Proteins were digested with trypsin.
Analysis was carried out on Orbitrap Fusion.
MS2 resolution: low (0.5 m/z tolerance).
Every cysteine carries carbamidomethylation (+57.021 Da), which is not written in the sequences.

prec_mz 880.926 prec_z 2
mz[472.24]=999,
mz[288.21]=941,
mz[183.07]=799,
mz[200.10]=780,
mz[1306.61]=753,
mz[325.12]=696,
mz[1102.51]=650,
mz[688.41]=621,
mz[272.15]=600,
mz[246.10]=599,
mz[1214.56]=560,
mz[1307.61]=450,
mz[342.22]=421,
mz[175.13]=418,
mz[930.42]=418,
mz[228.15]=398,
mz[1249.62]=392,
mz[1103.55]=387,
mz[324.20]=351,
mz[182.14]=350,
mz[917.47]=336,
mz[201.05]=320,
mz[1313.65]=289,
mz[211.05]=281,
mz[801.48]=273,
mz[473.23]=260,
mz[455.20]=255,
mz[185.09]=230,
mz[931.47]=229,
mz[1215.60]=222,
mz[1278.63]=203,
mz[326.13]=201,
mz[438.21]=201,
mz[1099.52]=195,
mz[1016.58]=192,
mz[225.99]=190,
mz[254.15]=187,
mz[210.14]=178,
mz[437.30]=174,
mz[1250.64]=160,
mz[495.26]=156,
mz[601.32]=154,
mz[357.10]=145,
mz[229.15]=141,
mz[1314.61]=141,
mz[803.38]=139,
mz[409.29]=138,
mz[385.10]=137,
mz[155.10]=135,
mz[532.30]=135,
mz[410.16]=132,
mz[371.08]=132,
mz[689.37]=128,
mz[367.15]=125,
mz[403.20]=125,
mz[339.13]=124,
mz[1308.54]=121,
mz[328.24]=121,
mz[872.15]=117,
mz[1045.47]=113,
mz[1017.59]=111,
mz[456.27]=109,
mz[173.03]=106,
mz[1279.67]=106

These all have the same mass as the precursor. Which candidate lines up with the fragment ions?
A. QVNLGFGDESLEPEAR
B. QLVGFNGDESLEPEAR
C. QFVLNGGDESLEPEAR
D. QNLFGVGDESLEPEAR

QVNLGFGDESLEPEAR, option A. The counts of b and y ions that match are 13 for A, 8 for B, 8 for C and 8 for D.

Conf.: confident
Annotated peaks:
y1 175.13
a2 200.10
b2-18 210.14
b2-17 211.05
b2 228.15
y2 246.10
b3-18 324.20
b3-17 325.12
b3 342.22
b4-18 437.30
b4-17 438.21
b4 or y4-17 455.20
y4 472.24
y4 13C 473.23
b5-17 495.26
y5 601.32
a7 688.41
y7 801.48
a8 803.38
prec-18^2+ 872.15
y8 930.42
y8 13C 931.47
y9 1045.47
y10 1102.51
y10 13C 1103.55
y11 1249.62
y11 13C 1250.64
y12 1306.61
y12 13C 1307.61